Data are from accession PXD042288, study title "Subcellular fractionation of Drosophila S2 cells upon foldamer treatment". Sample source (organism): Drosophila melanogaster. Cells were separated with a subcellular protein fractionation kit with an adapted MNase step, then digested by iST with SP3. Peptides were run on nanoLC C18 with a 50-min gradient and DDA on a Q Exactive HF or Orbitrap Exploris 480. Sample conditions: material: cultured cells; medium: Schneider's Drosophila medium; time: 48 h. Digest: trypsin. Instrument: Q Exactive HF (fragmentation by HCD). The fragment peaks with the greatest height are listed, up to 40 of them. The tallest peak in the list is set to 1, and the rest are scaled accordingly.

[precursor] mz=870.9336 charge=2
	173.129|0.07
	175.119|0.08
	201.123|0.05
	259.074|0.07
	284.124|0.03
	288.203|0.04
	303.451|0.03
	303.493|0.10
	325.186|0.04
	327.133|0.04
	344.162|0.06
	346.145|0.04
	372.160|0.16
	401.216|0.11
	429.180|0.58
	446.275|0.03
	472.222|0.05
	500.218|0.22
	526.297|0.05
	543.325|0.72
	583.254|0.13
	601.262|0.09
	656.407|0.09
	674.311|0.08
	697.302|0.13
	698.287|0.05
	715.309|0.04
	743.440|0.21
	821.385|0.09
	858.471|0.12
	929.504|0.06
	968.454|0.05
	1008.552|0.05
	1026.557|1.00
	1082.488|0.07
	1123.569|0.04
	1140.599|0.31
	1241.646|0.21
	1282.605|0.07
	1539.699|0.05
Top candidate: [Gln->pyro-Glu]-QM[Oxidation]LGATNPADSLPGTIR
Certainty: confident
Mass error: +0.8 ppm; Bonds covered: 14 of 16; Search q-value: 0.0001; From protein: Nucleoside diphosphate kinase (awd, P08879); Location: 90-106; Species: Drosophila melanogaster; Observed mass: 1739.853 Da
Annotation: y1 175.119; y2 288.203; y4 446.275; y5 543.325; y6 656.407; y7 743.440; y8 858.471; y9 929.504; y10 1026.557; y11 1140.599; y12 1241.646; b2 259.074; b3 372.160; b4 429.180; b5 500.218; b6 601.262; b7 715.309; y5-NH3 526.297; y10-H2O 1008.552; y11-NH3 1123.569; b6-H2O 583.254; b7-H2O 697.302; b7-NH3 698.287; a3 344.162; a5 472.222; PAD internal 284.124
Probably mixed in: TVEQSLNFFGTDPER (2+), giving b2 201.123; y3 401.216; y6 674.311; y9 1082.488; y11 1282.605; y13 1539.699